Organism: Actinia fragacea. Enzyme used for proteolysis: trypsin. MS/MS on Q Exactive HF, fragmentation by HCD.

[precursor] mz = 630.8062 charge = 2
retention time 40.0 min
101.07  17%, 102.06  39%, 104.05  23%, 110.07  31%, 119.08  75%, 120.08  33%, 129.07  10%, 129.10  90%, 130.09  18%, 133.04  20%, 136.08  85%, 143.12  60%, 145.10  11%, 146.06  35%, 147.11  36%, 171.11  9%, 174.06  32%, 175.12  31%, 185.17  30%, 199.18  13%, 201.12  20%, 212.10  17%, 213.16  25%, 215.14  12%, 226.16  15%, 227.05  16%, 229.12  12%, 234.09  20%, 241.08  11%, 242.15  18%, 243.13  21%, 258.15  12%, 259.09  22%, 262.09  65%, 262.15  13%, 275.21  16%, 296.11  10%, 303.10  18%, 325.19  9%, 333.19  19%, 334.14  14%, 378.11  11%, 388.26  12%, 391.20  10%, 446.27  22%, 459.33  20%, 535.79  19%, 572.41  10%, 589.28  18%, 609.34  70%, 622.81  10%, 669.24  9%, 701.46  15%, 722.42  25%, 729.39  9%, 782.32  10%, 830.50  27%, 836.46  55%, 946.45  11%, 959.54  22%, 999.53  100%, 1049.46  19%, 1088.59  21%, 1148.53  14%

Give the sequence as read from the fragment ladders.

The precursor's neutral mass is 1259.598 Da, given m/z 630.8062 and charge 2+.

y series, C-terminal residue first, counted from water plus a proton (19.018):
y1 175.12: +156.10 = R
y2 262.15: +87.03 = S
y3 333.19: +71.04 = A
y4 446.27: +113.08 = L/I
y5 609.34: +163.07 = Y
y6 722.42: +113.08 = L/I
y7 836.46: +114.04 = N
y8 999.53: +163.07 = Y
From: last y ion; to: whole peptide (MH+); difference: 261.08 = tentatively C(+57.02) + T, or M(+15.99) + N, order unknown

So far the sequence reads {261.08}YNLYLASR, with masses in place of the unread parts. Leu and Ile weigh the same, so both are written L.

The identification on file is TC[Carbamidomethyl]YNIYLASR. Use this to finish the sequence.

Gap 261.08 -> TC[Carbamidomethyl] (261.078)
Calculated mass 1259.597 Da; observed 1259.598 Da.

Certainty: 0.99
Explained peaks: y8 999.53 | immonium Y 136.08 | y5 609.34 | b2 262.09 | y7 836.46 | y1 175.12 | y6 722.42 | y4 446.27 | a2 234.09 | immonium C(cam) 133.04 | y3 333.19 | y2 262.15 | int(YNI) 391.20